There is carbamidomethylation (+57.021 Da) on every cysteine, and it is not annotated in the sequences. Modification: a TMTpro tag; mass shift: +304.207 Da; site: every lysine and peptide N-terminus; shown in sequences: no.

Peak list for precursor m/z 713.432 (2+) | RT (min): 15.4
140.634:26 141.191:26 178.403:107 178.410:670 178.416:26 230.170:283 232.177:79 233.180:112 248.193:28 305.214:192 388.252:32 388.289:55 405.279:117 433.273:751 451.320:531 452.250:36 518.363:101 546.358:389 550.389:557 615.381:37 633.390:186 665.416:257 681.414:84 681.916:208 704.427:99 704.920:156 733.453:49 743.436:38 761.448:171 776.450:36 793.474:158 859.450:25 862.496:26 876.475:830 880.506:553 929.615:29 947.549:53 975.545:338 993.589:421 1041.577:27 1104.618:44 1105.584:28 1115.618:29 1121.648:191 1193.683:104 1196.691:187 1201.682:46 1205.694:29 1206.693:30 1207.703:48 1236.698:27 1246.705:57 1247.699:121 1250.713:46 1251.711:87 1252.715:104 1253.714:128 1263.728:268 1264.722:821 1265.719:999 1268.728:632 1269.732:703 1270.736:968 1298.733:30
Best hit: QISQDVK (confidence 99%)
Mods: only the fixed ones
Chemical formula: C50[13C]14H110N12[15N]4O19
Matched intensity: 45%
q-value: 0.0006
Order not fixed by the main ion series: none
Interpreted peaks: {"305.214": "cleaved tag", "405.279": "a1", "433.273": "b1", "451.320": "y1", "518.363": "a2", "546.358": "b2", "550.389": "y2", "615.381": "b3-H2O", "633.390": "b3", "665.416": "y3", "704.427": "p-H2O²⁺", "704.920": "p-NH3²⁺", "733.453": "a4", "743.436": "b4-H2O", "761.448": "b4", "776.450": "y4-NH3", "793.474": "y4", "859.450": "b5-NH3", "862.496": "y5-H2O", "876.475": "b5", "880.506": "y5", "947.549": "a6", "975.545": "b6", "993.589": "y6"}

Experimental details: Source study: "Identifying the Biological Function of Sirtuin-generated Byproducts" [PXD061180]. This one is from Homo sapiens. Sample conditions: strain: HCT116; material: cell lysate; extract: soluble fraction after 48-58 °C heat gradient; multiplexed treatments: water control, O-acetyl-ADP-ribose, ADP-ribose, nicotinamide, NAD, AMP (1 mM each). Digestion protease: trypsin. Instrument: Orbitrap Fusion Lumos, HCD.